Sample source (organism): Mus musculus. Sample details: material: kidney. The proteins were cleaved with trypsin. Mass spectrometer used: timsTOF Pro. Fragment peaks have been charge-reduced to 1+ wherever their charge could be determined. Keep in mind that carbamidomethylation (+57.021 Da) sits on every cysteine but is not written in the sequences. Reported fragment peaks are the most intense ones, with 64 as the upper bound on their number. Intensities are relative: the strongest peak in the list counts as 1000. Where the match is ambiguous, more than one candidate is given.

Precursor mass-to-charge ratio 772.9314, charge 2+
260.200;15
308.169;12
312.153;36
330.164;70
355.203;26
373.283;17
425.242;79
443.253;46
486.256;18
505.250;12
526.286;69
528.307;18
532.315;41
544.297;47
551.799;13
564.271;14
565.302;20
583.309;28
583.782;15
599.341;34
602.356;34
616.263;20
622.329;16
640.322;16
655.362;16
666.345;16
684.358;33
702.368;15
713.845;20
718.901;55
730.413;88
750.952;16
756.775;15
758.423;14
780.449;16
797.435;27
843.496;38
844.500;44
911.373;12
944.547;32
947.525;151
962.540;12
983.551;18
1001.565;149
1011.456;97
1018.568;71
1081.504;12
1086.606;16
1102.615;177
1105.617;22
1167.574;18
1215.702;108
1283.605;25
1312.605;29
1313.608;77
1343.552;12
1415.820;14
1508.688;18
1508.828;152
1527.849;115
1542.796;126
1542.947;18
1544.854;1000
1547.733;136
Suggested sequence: EK(lac)LTGTIQNDILK (prob. 0.75); alternatively something unlisted (prob. 0.25)
Assignments:
y2: 260.200
b2-H2O: 312.153
b2: 330.164
y3: 373.283
b3-H2O: 425.242
b3: 443.253
b4-H2O: 526.286
b4: 544.297
b5-H2O: 583.309
y11-H2O(2+): 599.341
y5: 602.356
b6-H2O: 684.358
b6: 702.368
y6: 730.413
b7-H2O: 797.435
y7: 843.496
y8: 944.547
y9-H2O: 983.551
y9: 1001.565
y10: 1102.615
y11: 1215.702
y12: 1415.820
parent: 1544.854